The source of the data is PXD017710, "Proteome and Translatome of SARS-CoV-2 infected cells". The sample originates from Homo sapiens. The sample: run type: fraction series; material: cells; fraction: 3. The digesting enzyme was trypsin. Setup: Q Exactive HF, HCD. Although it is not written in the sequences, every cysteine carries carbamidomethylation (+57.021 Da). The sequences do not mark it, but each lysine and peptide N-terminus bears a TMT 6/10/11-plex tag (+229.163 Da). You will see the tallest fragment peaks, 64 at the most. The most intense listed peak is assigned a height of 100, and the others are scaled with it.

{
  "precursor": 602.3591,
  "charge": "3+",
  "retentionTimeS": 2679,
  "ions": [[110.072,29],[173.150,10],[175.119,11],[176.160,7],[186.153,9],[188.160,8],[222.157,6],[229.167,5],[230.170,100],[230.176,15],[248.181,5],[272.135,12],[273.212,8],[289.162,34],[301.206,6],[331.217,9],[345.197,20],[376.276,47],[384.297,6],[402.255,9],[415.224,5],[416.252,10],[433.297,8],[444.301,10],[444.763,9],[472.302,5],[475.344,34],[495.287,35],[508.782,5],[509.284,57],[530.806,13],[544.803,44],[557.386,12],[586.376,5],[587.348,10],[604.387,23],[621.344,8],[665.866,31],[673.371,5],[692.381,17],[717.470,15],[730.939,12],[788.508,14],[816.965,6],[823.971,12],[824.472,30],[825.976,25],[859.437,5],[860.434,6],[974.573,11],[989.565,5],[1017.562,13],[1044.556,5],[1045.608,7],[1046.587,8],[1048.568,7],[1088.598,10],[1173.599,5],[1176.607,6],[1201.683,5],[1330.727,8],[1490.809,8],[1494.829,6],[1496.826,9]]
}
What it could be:
1. DKEGEALEVK | secure, 99%
Theoretical neutral mass: 1804.0551 Da
Share of listed intensity explained: 51%
Backbone bonds with an ion: 8 of 9
Stretches of unproven order: K2-E3
Peak identities:
* 230.17 = intact tag
* 345.20 = b1
* 376.28 = y1
* 416.25 = b3^2+
* 444.76 = b4^2+
* 475.34 = y2
* 509.28 = b5^2+
* 544.80 = b6^2+
* 586.38 = y3-18
* 604.39 = y3
* 665.87 = b8^2+
* 673.37 = KEGE internal
* 717.47 = y4
* 730.94 = y9^2+
* 788.51 = y5
* 974.57 = y7
* 989.57 = a5
* 1017.56 = b5
* 1088.60 = b6
* 1201.68 = b7
* 1330.73 = b8